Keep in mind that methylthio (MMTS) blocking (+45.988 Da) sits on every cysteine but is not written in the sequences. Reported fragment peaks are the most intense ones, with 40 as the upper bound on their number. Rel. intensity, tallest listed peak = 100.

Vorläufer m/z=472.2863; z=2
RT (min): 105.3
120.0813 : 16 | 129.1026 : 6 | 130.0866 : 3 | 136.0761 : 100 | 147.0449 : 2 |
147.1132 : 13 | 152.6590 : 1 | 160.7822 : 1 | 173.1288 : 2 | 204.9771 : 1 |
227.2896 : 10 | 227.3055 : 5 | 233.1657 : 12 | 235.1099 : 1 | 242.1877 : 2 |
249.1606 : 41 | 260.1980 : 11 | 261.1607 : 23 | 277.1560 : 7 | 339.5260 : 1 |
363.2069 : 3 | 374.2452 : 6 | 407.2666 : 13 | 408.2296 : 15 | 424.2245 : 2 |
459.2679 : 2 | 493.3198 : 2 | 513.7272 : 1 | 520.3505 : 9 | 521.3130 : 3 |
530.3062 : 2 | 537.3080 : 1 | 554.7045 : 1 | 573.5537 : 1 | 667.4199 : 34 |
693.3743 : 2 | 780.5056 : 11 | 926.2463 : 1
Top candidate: YLFLFLK, almost certain, 99%
Modifications: none
Elemental formula: C51H74N8O9
Calculated monoisotopic mass: 942.5579 Da
Precursor error: +0.2 ppm
Intensity explained: 89%
Backbone bonds with an ion: 6 of 6
Neutral mass: 942.558 Da
Order taken from the database: none
Fragment matches:
120.0813 → imm(F)
129.1026 → y1-H2O
130.0866 → y1-NH3
136.0761 → imm(Y)
147.1132 → y1
233.1657 → internal LF-CO
242.1877 → y2-H2O
249.1606 → a2
260.1980 → y2
261.1607 → internal LF
277.1560 → b2
374.2452 → internal LFL
407.2666 → y3
408.2296 → internal FLF
424.2245 → b3
520.3505 → y4
521.3130 → internal LFLF
537.3080 → b4
667.4199 → y5
780.5056 → y6

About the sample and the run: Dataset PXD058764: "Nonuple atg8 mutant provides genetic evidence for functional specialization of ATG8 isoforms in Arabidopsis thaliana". Organism of origin: Arabidopsis thaliana. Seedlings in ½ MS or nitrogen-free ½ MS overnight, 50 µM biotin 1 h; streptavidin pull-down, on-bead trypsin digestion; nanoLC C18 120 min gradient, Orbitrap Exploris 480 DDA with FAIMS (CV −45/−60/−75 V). Recorded for this sample: strain: Col-0; material: seedlings, 7-day-old; extract: streptavidin pull-down of biotinylated proteins, on-bead trypsin digest. Proteolysis: trypsin. MS2 spectra: HCD, acquired on Orbitrap Exploris 480.